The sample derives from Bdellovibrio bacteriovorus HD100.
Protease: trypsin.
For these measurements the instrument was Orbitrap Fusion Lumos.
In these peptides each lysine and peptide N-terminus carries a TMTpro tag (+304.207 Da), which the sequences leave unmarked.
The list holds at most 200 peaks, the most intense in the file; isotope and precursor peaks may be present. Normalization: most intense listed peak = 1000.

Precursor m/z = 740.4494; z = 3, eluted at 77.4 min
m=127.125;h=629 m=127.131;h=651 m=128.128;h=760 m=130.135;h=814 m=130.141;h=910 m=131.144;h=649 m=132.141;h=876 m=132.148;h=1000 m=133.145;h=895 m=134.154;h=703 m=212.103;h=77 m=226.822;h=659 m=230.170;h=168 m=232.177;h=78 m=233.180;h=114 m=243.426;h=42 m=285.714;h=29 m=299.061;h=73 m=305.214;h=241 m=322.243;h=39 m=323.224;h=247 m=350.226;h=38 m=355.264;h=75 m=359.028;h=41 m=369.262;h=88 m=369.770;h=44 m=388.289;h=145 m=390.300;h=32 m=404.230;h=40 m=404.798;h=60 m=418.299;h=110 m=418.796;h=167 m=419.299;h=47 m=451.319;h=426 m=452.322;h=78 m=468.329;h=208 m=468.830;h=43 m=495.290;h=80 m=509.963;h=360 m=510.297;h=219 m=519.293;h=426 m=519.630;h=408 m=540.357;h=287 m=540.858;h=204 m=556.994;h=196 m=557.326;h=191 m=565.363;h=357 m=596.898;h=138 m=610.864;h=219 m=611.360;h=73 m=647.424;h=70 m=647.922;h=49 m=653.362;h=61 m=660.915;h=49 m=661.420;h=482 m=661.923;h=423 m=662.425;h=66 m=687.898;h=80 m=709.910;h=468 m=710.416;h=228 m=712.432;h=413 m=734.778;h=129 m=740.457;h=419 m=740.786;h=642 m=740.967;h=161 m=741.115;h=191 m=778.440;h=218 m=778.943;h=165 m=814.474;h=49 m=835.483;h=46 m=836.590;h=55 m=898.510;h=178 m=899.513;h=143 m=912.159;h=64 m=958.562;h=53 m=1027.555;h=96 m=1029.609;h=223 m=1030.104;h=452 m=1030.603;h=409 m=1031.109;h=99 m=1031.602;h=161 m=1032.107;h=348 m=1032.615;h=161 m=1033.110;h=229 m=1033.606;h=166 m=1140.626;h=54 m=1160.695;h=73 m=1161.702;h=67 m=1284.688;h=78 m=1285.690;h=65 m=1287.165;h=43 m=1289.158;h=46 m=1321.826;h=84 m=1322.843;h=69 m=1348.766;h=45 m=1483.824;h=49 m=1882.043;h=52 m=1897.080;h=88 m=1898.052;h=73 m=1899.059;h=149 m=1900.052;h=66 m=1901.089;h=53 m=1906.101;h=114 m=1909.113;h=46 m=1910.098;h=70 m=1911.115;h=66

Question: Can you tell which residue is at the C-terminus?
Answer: Residue: lysine (K).

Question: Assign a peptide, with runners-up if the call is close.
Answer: {"KVVGSIEWFNK": "firm"}

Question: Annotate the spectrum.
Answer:
  132.148 reporter ion
  130.141 reporter ion
  133.145 reporter ion
  132.141 reporter ion
  130.135 reporter ion
  128.128 reporter ion
  134.154 reporter ion
  127.131 reporter ion
  131.144 reporter ion
  127.125 reporter ion
  661.420 b7(2+)
  451.319 y1
  661.923 b7(2+) isotope
  712.432 y3
  565.363 y2
  540.357 b5(2+)
  305.214 whole tag
  468.329 b3(2+)
  540.858 b5(2+) isotope
  898.510 y4
  418.796 b2(2+)
  899.513 y4 isotope
  596.898 b6(2+)
  734.778 precursor-17(3+)
  1027.555 y5
  369.262 b1(2+)
  1321.826 b7
  1284.688 y8
  452.322 y1 isotope
  662.425 b7(2+) 2nd isotope
  1285.690 y8 isotope
  836.590 b2
  1140.626 y6
  419.299 b2(2+) isotope
  468.830 b3(2+) isotope